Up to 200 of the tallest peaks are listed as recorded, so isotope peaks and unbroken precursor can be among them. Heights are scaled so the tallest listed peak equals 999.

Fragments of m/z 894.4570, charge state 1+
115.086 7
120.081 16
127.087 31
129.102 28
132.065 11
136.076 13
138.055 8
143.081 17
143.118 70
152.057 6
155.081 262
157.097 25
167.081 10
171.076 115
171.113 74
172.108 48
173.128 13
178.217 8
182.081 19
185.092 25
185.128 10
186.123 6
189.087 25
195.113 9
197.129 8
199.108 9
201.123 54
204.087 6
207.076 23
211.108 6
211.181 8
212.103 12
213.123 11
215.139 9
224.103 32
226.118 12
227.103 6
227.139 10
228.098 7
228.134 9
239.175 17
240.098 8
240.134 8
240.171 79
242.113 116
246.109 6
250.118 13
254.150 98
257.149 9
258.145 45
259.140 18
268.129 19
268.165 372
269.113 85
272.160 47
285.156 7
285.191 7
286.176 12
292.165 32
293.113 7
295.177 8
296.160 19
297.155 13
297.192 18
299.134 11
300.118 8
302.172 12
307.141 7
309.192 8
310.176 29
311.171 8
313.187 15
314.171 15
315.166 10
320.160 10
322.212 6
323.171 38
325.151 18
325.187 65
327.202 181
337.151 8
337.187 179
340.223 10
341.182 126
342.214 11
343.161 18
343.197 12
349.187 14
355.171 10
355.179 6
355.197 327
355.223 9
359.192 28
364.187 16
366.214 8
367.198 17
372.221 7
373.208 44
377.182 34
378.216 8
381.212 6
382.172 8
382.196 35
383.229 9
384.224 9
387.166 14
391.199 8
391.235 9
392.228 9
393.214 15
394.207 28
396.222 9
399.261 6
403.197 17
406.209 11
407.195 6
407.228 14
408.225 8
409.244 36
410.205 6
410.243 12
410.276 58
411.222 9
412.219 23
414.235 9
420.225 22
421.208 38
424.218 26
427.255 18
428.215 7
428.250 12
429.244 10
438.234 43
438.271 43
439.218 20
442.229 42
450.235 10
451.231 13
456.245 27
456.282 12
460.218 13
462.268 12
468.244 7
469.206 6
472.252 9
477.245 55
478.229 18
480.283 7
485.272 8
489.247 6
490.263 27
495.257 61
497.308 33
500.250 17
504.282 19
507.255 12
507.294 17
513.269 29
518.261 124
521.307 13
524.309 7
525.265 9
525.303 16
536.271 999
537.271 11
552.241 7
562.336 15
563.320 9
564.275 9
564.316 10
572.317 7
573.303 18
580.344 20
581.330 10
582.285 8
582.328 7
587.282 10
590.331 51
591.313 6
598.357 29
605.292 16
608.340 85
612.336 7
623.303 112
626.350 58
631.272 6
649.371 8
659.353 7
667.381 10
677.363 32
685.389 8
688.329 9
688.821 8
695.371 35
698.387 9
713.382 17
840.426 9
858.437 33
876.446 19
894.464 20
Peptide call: GLTSPGLSY
Conf.: 0.99
Modified residues: none
Precursor mass error: +0.3 ppm
Cleavages seen: 7 of 8
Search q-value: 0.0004
From protein: Keratin, type II cytoskeletal 8 (KRT8, P05787)
Residues: 429-437
Species: Homo sapiens
Observed mass: 893.450 Da
Order not fixed by the main ion series: G1-L2
Ion assignments: 136.08 = imm(Y), 143.12 = a2+, 171.11 = b2+, 182.08 = y1+, 224.10 = int. SPG-H2O, 240.13 = int. GLS-H2O, 242.11 = int. SPG, 258.15 = int. GLS, 268.17 = int. PGL, 269.11 = y2+, 272.16 = b3+, 302.17 = int. LTS, 341.18 = b4-H2O+, 343.16 = int. TSPG, 355.20 = int. SPGL, 359.19 = b4+, 364.19 = y3-H2O+, 382.20 = y3+, 421.21 = y4-H2O+, 428.25 = a5+, 438.23 = b5-H2O+, 439.22 = y4+, 456.25 = b5+, 485.27 = a6+, 495.26 = b6-H2O+, 513.27 = b6+, 518.26 = y5-H2O+, 536.27 = y5+, 537.27 = y5+ iso1, 598.36 = a7+, 605.29 = y6-H2O+, 608.34 = b7-H2O+, 623.30 = y6+, 626.35 = b7+, 685.39 = a8+, 695.37 = b8-H2O+, 713.38 = b8+, 876.45 = prec-H2O+

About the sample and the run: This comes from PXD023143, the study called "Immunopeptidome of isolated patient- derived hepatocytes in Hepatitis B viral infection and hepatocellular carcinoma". Source species: Homo sapiens. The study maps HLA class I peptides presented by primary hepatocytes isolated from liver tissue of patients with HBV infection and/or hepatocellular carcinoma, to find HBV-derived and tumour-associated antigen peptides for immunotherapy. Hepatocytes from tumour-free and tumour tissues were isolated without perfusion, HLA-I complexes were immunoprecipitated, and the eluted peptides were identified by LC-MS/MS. Recorded for this sample: extract: HLA-I bound peptides (immunoprecipitation). Undigested sample; no protease applied. Instrument: Orbitrap Fusion Lumos, HCD.